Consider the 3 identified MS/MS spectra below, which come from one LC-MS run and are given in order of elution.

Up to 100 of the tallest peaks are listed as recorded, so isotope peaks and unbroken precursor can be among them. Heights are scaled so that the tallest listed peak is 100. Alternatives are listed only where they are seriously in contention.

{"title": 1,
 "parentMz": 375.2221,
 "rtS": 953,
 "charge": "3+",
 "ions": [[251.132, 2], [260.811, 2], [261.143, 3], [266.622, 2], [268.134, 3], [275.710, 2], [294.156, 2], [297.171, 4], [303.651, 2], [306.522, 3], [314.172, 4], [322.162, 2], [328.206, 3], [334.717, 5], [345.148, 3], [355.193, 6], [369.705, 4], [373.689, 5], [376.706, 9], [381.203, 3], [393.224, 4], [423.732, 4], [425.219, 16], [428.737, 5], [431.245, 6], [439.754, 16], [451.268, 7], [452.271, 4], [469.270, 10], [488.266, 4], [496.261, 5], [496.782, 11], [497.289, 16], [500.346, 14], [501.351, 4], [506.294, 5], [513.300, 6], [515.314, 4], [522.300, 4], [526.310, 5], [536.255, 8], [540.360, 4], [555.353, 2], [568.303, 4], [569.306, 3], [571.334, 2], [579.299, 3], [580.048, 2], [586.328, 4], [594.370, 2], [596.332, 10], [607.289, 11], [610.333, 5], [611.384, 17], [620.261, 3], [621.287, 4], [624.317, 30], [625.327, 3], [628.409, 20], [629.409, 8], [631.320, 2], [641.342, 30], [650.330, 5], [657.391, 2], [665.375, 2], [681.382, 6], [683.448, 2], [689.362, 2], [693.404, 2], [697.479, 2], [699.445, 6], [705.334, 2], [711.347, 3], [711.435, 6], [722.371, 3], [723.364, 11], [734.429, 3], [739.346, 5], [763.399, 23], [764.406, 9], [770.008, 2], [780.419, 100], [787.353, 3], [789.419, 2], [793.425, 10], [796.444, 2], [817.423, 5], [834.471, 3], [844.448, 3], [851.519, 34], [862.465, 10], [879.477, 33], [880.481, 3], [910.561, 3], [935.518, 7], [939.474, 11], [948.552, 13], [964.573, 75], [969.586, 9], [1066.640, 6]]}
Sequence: GPRNAQRVLL [confident]
Calculated mass: 1122.6622 Da; Mass error: -15.7 ppm; Organism: Homo sapiens; Measured neutral mass: 1122.644 Da
Peaks accounted for: 294.156: b3-NH3; 303.651: b6-H2O²⁺; 425.219: b4; 431.245: b8-H2O²⁺; 488.266: b9-NH3²⁺; 496.261: b5; 496.782: b9²⁺; 500.346: y4; 501.351: y4 M+1; 607.289: b6-NH3; 611.384: y5-NH3; 624.317: b6; 625.327: b6 M+1; 628.409: y5; 629.409: y5 M+1; 699.445: y6; 763.399: b7-NH3; 764.406: b7-NH3 M+1; 780.419: b7; 796.444: y7-NH3; 862.465: b8-NH3; 879.477: b8; 880.481: b8 M+1; 969.586: y8; 1066.640: y9

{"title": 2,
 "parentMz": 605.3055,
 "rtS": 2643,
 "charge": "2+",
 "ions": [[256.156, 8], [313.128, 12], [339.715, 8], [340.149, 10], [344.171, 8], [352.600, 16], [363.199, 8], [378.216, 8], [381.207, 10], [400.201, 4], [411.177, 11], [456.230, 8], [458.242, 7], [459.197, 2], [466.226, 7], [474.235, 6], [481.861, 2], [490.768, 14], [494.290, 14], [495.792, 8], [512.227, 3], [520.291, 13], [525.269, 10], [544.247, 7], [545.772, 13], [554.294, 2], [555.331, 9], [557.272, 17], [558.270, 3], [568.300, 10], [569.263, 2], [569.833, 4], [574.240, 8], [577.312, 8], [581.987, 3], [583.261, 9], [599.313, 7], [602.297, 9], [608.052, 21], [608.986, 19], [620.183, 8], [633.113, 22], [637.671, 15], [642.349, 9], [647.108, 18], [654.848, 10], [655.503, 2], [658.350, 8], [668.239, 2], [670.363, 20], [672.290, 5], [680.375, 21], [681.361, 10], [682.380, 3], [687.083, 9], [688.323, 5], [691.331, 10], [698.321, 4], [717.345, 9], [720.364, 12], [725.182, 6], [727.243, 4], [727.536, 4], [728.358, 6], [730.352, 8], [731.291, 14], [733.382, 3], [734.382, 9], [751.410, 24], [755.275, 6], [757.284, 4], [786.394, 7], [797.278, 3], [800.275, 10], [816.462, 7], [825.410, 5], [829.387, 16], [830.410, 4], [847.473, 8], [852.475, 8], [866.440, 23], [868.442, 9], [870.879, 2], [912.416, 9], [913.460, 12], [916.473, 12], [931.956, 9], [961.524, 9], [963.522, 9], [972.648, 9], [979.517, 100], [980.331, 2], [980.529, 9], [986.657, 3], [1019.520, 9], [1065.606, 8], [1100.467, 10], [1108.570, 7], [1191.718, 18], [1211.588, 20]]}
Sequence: TELDAWLAKY [confident]
Calculated mass: 1208.6077 Da; Mass error: -9.3 ppm; Organism: Homo sapiens; Measured neutral mass: 1208.596 Da
Peaks accounted for: 344.171: b3; 363.199: y3-H2O; 381.207: y3; 459.197: b4; 494.290: y4; 512.227: b5-H2O; 545.772: y9-H2O²⁺; 680.375: y5; 698.321: b6-H2O; 734.382: y6-NH3; 751.410: y6; 829.387: b7; 866.440: y7; 961.524: y8-H2O; 979.517: y8; 980.529: y8 M+1; 1108.570: y9

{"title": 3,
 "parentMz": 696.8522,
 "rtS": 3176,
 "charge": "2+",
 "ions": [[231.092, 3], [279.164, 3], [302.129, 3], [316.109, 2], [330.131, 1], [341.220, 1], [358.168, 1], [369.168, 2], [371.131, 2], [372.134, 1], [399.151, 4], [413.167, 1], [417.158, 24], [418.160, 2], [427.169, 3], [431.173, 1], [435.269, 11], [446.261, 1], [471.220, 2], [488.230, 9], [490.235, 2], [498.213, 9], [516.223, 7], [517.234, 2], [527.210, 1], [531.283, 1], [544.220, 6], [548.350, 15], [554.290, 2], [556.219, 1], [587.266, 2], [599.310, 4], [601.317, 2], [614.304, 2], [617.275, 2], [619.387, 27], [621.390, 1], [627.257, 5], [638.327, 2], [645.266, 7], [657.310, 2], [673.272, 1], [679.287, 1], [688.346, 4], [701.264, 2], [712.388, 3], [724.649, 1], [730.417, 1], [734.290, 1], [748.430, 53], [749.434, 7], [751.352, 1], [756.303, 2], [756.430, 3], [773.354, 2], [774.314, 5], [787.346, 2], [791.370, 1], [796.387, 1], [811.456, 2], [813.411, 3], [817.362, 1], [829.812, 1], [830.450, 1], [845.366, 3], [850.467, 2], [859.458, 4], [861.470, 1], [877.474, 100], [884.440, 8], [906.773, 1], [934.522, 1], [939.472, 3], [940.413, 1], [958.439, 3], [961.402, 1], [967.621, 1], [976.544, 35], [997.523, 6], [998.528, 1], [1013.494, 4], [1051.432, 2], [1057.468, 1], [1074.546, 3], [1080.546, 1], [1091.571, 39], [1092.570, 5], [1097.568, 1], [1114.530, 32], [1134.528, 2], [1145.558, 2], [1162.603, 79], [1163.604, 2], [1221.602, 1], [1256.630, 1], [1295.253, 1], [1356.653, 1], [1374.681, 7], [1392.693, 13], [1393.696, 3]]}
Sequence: TEADVEEALRLF [confident]
Calculated mass: 1391.6933 Da; Mass error: -2.4 ppm; Organism: Homo sapiens; Measured neutral mass: 1391.690 Da
Peaks accounted for: 231.092: b2; 279.164: y2; 302.129: b3; 316.109: internal EAD; 330.131: internal EEA; 399.151: b4-H2O; 417.158: b4; 418.160: b4 M+1; 435.269: y3; 488.230: a5; 498.213: b5-H2O; 516.223: b5; 517.234: b5 M+1; 548.350: y4; 614.304: b11²⁺; 617.275: a6; 619.387: y5; 627.257: b6-H2O; 645.266: b6; 688.346: parent-NH3²⁺; 730.417: y6-H2O; 748.430: y6; 749.434: y6 M+1; 756.303: b7-H2O; 774.314: b7; 817.362: a8; 845.366: b8; 859.458: y7-H2O; 877.474: y7; 940.413: b9-H2O; 958.439: b9; 976.544: y8; 1074.546: y9-NH3; 1091.571: y9; 1092.570: y9 M+1; 1114.530: b10; 1145.558: y10-NH3; 1162.603: y10; 1163.604: y10 M+1; 1392.693: parent; 1393.696: parent M+1

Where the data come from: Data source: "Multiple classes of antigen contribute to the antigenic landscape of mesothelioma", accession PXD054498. This one is from Homo sapiens. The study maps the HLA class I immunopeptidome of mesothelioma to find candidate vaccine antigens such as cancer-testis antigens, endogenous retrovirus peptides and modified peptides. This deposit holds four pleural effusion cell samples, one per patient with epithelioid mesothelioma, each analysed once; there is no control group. Sample conditions: material: pleural effusion cells; clinical group: epithelioid malignant pleural mesothelioma; extract: HLA class I peptides (W6/32 immunoprecipitation). No protease step here; the peptides were measured undigested. Acquisition instrument: Bruker Daltonics timsTOF series.